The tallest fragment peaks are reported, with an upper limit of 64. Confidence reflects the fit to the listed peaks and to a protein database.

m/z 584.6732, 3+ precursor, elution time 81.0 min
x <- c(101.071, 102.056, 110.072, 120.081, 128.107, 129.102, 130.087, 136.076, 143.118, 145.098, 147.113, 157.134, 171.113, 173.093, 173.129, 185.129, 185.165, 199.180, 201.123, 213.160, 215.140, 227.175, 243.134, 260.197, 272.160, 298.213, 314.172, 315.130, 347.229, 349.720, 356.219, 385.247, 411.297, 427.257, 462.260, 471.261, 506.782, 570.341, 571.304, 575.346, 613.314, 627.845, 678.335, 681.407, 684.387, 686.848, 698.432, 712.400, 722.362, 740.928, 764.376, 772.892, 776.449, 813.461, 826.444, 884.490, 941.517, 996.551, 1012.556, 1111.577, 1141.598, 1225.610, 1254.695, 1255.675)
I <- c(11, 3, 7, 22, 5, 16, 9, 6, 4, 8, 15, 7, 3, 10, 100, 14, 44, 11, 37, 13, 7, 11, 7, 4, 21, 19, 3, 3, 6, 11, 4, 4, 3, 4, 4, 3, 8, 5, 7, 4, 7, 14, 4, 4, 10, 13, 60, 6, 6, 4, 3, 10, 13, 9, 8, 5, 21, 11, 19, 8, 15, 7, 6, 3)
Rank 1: TVALLLEAGADPALRNK
Match probability: 99%
Runners-up: none close
Modifications: none; Chemical formula: C77H134N22O24; Calculated monoisotopic mass: 1750.9941 Da; Precursor error: +2.1 ppm; Matched intensity: 69%; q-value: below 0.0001; Protein: Ankyrin repeat domain 29 (Ankrd29, D3YVV3); Residues: 258-274; Residues whose order the peaks leave open: T1-V2, P12-N16
Marked peaks: 173.129: a2, 698.432: y6, 201.123: b2, 272.160: b3, 941.517: y9, 1012.556: y10, 298.213: internal ALL, 129.102: y1-18, 147.113: y1, 1141.598: y11, 627.845: y12(2+), 185.129: internal AL, 776.449: y15(2+), 349.720: y6(2+), 227.175: internal LL, 199.180: internal LL-28, 684.387: y13(2+), 813.461: y7, 130.087: y1-17, 506.782: y10(2+), 571.304: y11(2+), 215.140: internal LE-28, 157.134: internal AL-28, 243.134: internal LE, 884.490: y8, 385.247: b4, 143.118: internal VA-28, 427.257: internal LLEA, 462.260: y9-18(2+), 740.928: y14(2+), 681.407: y6-17, 356.219: internal LLE, 102.056: immonium E, 314.172: internal LEA, 315.130: internal AGAD, 411.297: internal ALLL, 171.113: internal VA, 471.261: y9(2+)

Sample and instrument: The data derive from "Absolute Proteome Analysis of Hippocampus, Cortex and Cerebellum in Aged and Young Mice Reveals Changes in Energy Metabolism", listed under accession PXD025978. Source species: Mus musculus. The protein sample was treated with trypsin for digestion. Recorded with HCD fragmentation (instrument: Q Exactive HF).